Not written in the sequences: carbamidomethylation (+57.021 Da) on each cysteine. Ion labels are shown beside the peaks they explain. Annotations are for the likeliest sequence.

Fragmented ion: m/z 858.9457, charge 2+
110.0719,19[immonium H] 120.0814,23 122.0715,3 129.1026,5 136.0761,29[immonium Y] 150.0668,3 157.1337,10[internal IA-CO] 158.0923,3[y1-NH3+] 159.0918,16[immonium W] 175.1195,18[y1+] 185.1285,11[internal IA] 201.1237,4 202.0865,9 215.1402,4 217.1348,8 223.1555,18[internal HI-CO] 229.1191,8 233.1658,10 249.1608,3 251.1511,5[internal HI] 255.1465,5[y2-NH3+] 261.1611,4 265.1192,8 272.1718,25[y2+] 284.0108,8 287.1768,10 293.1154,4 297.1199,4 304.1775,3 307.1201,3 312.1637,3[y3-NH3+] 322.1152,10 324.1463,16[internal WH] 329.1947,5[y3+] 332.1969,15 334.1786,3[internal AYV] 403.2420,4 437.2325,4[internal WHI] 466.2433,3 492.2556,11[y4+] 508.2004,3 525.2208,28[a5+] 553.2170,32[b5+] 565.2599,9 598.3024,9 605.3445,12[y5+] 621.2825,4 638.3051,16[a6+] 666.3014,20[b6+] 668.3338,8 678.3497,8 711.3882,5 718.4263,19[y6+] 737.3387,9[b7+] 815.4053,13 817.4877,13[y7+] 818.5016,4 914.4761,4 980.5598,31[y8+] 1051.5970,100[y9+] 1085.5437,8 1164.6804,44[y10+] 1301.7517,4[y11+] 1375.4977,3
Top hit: GGDWHIAYVLLYGPR
Match confidence: confident
Modifications: none
Elemental formula: C82H117N21O20
Theoretical neutral mass: 1715.8784 Da
Precursor error: -0.9 ppm
Protein match: Ubiquitin carboxyl-terminal hydrolase 14 (USP14, P54578)
Position in protein: 469-483
Taxon: Homo sapiens
Order taken from the database: G1-W4

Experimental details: Sample organism: Homo sapiens. Fragmentation technique: HCD.